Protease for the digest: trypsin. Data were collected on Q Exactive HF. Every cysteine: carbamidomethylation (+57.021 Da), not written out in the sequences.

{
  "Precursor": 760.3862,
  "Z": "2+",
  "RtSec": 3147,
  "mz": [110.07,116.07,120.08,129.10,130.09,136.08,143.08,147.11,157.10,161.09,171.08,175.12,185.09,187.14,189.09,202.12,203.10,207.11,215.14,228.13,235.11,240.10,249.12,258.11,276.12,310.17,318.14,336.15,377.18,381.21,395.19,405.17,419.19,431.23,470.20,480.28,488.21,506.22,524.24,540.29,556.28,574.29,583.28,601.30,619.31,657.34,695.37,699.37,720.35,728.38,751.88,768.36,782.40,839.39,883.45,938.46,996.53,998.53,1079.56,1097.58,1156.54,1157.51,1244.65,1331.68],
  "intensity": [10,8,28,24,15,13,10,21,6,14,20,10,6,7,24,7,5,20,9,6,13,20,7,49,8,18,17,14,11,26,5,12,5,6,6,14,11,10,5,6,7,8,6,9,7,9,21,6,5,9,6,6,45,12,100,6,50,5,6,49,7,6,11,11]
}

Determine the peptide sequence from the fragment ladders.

Since the precursor at m/z 760.3862 has charge 2+, its neutral mass is 1518.758 Da.

Series: y; read from: C-terminus; start: water plus a proton (19.018):
y1 147.11: +128.09 = K
y2 310.17: +163.06 = Y
y3 381.21: +71.04 = A
y4 480.28: +99.07 = V
y6 695.37: +215.09 = a gap, perhaps N + T, or Q + S
y7 782.40: +87.03 = S
y8 883.45: +101.05 = T
y9 996.53: +113.08 = L/I
y10 1097.58: +101.05 = T
y11 1244.65: +147.07 = F
y12 1331.68: +87.03 = S
Between the last y ion and the whole peptide (MH+): 188.09 = a gap, perhaps S + T

b series | from N-terminus | start H+ (1.007):
b2 189.09: +188.08 = a gap, perhaps S + T
b3 276.12: +87.03 = S
b5 524.24: +248.12 = a gap, perhaps F + T

That gives {188.08}SFTLTS{215.09}VAYK; these steps do not settle the rest. L stands for leucine or isoleucine, which have the same mass.

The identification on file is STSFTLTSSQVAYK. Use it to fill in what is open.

188.08: ST, 188.080 by calculation
215.09: SQ, 215.091 by calculation
Peptide mass: 1518.757 Da (calculated).

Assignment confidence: 0.99
Assignments:
m/z 120.08: immonium F
m/z 129.10: y1-H2O
m/z 130.09: y1-NH3
m/z 136.08: immonium Y
m/z 147.11: y1
m/z 161.09: a2
m/z 171.08: b2-H2O
m/z 187.14: internal TL-CO
m/z 189.09: b2
m/z 207.11: internal SF-CO
m/z 215.14: internal TL
m/z 228.13: internal QV
m/z 235.11: internal SF
m/z 249.12: internal FT
m/z 258.11: b3-H2O
m/z 276.12: b3
m/z 310.17: y2
m/z 318.14: internal TSF-H2O
m/z 336.15: internal TSF
m/z 381.21: y3
m/z 405.17: b4-H2O
m/z 480.28: y4
m/z 506.22: b5-H2O
m/z 524.24: b5
m/z 540.29: y10-H2O 2+
m/z 619.31: b6-H2O
m/z 657.34: y12-H2O 2+
m/z 695.37: y6
m/z 720.35: b7-H2O
m/z 751.88: precursor-NH3 2+
m/z 782.40: y7
m/z 883.45: y8
m/z 996.53: y9
m/z 1097.58: y10
m/z 1244.65: y11
m/z 1331.68: y12